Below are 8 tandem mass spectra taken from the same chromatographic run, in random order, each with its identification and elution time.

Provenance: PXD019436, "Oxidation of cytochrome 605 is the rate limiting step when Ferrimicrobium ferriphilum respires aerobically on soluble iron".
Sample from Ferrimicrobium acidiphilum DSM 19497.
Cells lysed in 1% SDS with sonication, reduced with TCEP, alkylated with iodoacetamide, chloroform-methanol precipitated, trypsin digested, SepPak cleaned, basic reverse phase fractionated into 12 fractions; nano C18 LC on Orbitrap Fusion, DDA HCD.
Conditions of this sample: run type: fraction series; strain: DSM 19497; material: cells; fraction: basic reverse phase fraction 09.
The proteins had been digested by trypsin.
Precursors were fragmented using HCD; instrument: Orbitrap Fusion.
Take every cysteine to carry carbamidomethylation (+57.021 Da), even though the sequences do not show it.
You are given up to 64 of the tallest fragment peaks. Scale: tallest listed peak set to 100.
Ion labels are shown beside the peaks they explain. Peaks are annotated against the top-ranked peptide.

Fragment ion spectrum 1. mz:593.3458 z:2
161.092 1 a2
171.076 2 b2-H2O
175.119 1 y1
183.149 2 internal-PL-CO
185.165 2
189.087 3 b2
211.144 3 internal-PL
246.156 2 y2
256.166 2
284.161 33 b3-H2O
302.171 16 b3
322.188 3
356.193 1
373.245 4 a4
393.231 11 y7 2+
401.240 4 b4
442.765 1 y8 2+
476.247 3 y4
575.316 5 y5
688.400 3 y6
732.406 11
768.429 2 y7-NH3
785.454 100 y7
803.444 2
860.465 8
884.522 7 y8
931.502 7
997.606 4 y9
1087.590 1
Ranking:
1. STLVPLVTEAR 0.99
Looks chimeric with: VGVAGAPVVDFR (2+, m/z 593.83): b3 at 256.166, y2 at 322.188, y6 at 732.406, y7 at 803.444, y8 at 860.465, y9 at 931.502, y11 at 1087.590
RT (min): 31.1

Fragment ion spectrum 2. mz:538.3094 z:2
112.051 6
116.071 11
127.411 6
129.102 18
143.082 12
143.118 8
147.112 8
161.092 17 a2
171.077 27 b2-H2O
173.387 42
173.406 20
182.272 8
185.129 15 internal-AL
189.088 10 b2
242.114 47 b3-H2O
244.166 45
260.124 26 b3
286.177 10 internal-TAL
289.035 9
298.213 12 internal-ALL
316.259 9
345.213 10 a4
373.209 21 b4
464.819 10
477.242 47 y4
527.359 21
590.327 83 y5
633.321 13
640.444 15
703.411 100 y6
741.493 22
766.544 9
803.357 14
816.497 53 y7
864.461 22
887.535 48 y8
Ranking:
1. STALLINTSR 0.99
Looks chimeric with: SKSEEGANATLALVPK (3+, m/z 538.96): y1 at 147.112, y2 at 244.166, y5 at 527.359, y6 at 640.444, y7 at 741.493, b8 at 803.357
RT (min): 25.8

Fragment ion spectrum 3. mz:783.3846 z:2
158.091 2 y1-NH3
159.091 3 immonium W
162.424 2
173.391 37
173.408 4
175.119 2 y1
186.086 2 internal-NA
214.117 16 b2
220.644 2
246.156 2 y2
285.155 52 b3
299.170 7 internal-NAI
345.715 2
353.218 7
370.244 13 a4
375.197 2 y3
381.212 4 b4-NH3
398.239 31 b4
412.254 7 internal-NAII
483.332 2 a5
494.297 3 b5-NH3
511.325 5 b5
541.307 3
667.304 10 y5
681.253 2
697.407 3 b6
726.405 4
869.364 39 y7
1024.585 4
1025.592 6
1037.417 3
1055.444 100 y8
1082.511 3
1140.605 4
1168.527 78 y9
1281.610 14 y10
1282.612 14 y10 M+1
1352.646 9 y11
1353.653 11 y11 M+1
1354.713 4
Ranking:
1. VNAIIWSDYEEAR 0.99
RT (min): 33.9

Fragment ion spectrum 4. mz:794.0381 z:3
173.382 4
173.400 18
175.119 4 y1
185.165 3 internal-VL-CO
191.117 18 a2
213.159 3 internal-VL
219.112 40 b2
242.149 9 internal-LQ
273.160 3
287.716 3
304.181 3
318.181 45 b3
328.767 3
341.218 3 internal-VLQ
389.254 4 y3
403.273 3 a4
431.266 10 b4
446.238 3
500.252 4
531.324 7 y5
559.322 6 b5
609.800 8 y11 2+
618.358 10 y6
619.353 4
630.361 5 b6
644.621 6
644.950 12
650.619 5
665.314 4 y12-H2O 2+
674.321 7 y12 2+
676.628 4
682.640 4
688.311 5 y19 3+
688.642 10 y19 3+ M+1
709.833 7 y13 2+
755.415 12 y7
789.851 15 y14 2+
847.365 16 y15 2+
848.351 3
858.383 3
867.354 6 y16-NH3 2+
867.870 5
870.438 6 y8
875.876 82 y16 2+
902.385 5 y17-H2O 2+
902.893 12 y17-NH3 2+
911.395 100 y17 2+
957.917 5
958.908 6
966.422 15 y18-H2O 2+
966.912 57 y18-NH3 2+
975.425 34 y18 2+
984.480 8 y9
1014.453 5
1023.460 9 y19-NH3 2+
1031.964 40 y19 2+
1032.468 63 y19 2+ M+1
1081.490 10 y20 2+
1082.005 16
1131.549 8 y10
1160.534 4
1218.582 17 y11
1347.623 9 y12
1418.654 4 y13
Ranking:
1. AFVLQAGDCAESFNDHSAATIR 0.99
RT (min): 30.9

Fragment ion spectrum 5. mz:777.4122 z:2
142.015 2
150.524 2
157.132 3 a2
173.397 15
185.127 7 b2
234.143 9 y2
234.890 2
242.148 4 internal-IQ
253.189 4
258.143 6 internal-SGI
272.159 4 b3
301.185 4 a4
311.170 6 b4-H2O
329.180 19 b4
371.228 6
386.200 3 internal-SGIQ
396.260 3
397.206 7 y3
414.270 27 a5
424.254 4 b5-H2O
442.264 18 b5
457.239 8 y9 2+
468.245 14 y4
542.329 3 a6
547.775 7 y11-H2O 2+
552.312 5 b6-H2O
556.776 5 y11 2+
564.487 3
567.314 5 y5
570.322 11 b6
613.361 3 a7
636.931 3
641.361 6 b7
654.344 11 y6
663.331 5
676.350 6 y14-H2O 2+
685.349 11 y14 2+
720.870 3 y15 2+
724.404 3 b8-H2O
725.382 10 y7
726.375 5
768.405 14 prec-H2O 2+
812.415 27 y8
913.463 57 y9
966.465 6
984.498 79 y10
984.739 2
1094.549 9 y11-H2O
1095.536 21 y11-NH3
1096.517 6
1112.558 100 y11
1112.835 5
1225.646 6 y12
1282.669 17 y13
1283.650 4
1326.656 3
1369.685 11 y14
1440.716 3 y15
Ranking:
1. LASGIQATSASVAYSK 0.99
RT (min): 25.2

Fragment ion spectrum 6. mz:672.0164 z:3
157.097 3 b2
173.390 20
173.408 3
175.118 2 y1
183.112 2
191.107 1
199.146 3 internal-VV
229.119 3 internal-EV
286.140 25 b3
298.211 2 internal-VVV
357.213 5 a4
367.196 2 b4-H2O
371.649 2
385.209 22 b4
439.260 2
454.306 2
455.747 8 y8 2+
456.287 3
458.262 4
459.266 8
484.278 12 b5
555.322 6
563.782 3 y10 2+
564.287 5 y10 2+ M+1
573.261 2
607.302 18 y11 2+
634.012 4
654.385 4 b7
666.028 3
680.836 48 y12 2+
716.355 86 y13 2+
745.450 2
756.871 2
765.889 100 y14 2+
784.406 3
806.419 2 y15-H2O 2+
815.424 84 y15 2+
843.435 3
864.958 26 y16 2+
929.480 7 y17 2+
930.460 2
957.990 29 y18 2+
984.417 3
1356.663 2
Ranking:
1. VGEVVVAFSTDQAGPRPER 0.99
RT (min): 28.8

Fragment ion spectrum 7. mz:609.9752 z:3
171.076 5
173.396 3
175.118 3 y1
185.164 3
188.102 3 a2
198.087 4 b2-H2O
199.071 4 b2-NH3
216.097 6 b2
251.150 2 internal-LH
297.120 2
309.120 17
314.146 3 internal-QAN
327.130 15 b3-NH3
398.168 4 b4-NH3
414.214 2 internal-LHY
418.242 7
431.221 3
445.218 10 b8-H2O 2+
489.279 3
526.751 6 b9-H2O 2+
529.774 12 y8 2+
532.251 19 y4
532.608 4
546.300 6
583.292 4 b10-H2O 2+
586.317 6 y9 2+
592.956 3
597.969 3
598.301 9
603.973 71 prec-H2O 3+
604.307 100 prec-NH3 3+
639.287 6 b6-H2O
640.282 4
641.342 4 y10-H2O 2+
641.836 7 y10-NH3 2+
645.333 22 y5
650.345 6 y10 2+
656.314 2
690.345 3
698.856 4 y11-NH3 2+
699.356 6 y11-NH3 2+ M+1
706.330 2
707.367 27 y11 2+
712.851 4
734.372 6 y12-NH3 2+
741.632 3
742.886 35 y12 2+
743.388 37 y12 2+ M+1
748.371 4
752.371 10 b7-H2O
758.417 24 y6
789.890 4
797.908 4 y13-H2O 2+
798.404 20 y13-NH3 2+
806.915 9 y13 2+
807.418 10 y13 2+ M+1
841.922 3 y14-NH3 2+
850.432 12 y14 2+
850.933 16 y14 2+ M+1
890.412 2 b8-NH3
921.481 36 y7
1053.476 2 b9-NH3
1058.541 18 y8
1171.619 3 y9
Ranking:
1. QSQANQLHYLINNER 0.99
RT (min): 26.1

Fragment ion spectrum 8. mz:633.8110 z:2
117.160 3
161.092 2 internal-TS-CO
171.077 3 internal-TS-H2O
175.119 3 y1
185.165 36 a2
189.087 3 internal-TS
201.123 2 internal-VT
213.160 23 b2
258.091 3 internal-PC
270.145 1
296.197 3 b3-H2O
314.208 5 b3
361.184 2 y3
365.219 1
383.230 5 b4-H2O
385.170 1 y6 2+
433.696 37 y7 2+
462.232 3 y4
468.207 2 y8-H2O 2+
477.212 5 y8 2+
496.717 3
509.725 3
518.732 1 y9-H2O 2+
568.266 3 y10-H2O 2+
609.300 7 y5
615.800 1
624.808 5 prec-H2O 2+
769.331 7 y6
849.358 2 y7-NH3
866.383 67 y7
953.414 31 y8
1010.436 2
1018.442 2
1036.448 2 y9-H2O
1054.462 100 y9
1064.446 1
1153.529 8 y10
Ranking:
1. IVTSPCFTGER 0.99
RT (min): 25.0